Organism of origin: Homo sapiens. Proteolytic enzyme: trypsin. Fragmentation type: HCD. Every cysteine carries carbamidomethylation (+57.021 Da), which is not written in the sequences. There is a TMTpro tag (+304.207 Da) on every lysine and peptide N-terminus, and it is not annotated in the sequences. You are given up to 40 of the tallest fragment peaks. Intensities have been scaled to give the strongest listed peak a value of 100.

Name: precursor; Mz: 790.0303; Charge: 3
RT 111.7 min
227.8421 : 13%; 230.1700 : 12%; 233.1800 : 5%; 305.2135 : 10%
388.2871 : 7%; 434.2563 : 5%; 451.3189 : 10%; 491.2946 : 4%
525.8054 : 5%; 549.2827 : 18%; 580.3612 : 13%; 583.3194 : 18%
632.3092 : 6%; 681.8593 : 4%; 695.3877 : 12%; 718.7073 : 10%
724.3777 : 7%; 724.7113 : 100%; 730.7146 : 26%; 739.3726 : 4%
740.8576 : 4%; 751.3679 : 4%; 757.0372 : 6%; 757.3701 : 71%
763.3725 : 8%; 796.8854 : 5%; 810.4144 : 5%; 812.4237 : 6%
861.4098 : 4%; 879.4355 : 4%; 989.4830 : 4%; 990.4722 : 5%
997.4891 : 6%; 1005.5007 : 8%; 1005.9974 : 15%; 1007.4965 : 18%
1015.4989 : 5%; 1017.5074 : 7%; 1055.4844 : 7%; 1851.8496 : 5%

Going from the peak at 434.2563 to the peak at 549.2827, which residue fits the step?
The observed gap, 115.0264, agrees with the residue mass of aspartate (D), 115.0269.

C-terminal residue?
It is lysine (K).

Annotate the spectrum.
305.2135 tag ion, 434.2563 b1, 451.3189 y1, 491.2946 b3++, 525.8054 b4-H3PO4++, 549.2827 b2, 580.3612 y2, 583.3194 b5-H3PO4++, 632.3092 b5++, 695.3877 y3, 757.3701 parent-H3PO4+++, 810.4144 y4, 861.4098 y9-H3PO4++, 879.4355 y5-H3PO4, 1007.4965 y6-H3PO4

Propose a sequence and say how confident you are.
EDKS(ph)DQS(ph)DDEK, 99%

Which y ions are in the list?
y1, y2, y3 and y4.

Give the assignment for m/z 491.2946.
The peak at m/z 491.2946 is b3++: the first 3 residues (EDK), charge 2+.

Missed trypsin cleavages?
1 in total, after K3.

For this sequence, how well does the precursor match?
Calculated m/z 790.0307 implies an error of -0.5 ppm.